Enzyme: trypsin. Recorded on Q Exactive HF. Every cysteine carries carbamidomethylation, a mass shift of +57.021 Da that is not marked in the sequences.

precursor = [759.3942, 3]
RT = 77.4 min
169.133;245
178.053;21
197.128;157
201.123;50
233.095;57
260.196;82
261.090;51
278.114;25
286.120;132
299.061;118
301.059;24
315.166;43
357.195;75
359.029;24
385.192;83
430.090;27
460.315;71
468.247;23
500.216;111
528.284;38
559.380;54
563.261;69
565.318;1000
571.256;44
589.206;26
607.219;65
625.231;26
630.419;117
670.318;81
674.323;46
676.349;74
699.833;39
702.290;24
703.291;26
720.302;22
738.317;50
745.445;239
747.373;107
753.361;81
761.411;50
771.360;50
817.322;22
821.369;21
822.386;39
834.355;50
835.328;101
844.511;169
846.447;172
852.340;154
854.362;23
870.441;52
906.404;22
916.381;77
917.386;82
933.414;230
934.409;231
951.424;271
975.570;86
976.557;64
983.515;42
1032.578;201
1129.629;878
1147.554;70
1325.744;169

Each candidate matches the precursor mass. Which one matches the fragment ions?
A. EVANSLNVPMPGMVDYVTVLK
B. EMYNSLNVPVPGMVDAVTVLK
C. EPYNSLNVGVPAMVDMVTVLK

Option B, EMYNSLNVPVPGMVDAVTVLK. Matching the b and y ions to the spectrum gives 3 for A, 17 for B and 3 for C.

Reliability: very strong, 99%
Fragment ions:
| m/z | ion |
|---|---|
| 565.318 | y11++ |
| 1129.629 | y11 |
| 951.424 | b8 |
| 169.133 | int VP-CO |
| 745.445 | y7 |
| 934.409 | b8-NH3 |
| 933.414 | b8-H2O |
| 1032.578 | y10 |
| 1325.744 | y13 |
| 844.511 | y8 |
| 197.128 | int VP |
| 852.340 | b7 |
| 286.120 | int PGM |
| 630.419 | y6 |
| 500.216 | int PGMVD |
| 835.328 | b7-NH3 |
| 975.570 | y9 |
| 385.192 | int VPGM |
| 260.196 | y2 |
| 460.315 | y4 |
| 1147.554 | b10 |
| 607.219 | b5-H2O |
| 233.095 | a2 |
| 559.380 | y5 |
| 261.090 | b2 |
| 834.355 | b7-H2O |
| 761.411 | y15-NH3++ |
| 201.123 | int SL |
| 738.317 | b6 |
| 571.256 | int PGMVDA |
| 315.166 | int NSL |
| 625.231 | b5 |
| 278.114 | int YN |
| 720.302 | b6-H2O |